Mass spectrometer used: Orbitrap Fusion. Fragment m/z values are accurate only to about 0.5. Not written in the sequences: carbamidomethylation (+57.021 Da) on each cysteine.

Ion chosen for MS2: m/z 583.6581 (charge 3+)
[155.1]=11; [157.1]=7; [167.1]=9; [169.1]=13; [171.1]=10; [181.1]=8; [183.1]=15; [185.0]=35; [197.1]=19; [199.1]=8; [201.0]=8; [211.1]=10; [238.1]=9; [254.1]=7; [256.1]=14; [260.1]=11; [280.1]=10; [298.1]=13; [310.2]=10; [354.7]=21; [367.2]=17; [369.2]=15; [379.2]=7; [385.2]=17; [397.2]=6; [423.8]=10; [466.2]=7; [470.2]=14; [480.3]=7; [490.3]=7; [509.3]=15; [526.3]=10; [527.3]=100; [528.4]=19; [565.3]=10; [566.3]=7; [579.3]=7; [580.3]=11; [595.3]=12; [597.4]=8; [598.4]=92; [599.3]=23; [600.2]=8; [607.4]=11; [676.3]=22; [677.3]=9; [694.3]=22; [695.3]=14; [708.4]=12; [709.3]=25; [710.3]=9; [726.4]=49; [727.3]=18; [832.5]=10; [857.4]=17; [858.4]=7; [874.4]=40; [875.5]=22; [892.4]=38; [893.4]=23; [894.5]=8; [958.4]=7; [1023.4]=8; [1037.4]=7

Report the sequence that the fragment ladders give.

Neutral precursor mass: 1747.952 Da, from m/z 583.6581 at charge 3+.

The y ladder begins at 19.018 (water plus a proton) and is read from the C-terminus:
y(n) 185.0: +166.0 = a stretch of undetermined residues
y(n) 256.1: +71.1 = A
y(n) 369.2: +113.1 = L/I
y(n) 470.2: +101.0 = T
y(n) 527.3: +57.1 = G
y(n) 598.4: +71.1 = A
y(n) 726.4: +128.0 = K/Q
y(n) 857.4: +131.0 = M
y(n) 958.4: +101.0 = T
MH+ minus the last y ion: 790.6 = a stretch of undetermined residues

With a proton (1.007) as the starting point, the b ladder from the N-terminus reads:
b2 197.1: +196.1 = a gap that may be P + V (this step gives no order)
b3 310.2: +113.1 = L/I
b(n) 607.4: +297.2 = a gap that may be C(+57.02) + H (this step gives no order)
b(n) 694.3: +86.9 = S
b(n) 892.4: +198.1 = a gap that may be P + T, or V + V (this step gives no order)
b(n) 1023.4: +131.0 = M

Given the precursor mass, the b ion at 694.3 and the y ion at 958.4 break bonds that are 97.3 apart: P

Putting the steps together: <196.1>L<297.2>SPTM(K/Q)AGTLA<166.0>. This is not a full sequence. L stands for leucine or isoleucine, which have the same mass.

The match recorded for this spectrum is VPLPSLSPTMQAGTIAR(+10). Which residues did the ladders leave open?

Gap 196.1 -> VP (196.121)
Gap 297.2 -> PSL (297.169)
Gap 166.0 -> R(+10) (166.109)
The whole peptide comes to 1747.953 Da, against 1747.952 measured.

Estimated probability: 0.98
Peak identities: [(527.3, "y5"), (598.4, "y6"), (726.4, "y7"), (874.4, "b9-H2O"), (892.4, "b9"), (185.0, "y1"), (709.3, "y7-NH3"), (599.3, "y6 isotope"), (893.4, "b9 isotope"), (694.3, "b7"), (676.3, "b7-H2O"), (875.5, "b9-H2O isotope"), (197.1, "b2"), (727.3, "y7 isotope"), (857.4, "y8"), (369.2, "y3"), (509.3, "y5-H2O"), (470.2, "y4"), (256.1, "y2"), (169.1, "a2"), (708.4, "y7-H2O"), (580.3, "y6-H2O"), (607.4, "b6"), (310.2, "b3"), (710.3, "y7-NH3 isotope"), (677.3, "b7-H2O isotope"), (167.1, "y1-H2O"), (238.1, "y2-H2O"), (1023.4, "b10"), (858.4, "y8 isotope"), (958.4, "y9"), (466.2, "a5"), (379.2, "a4"), (579.3, "a6")]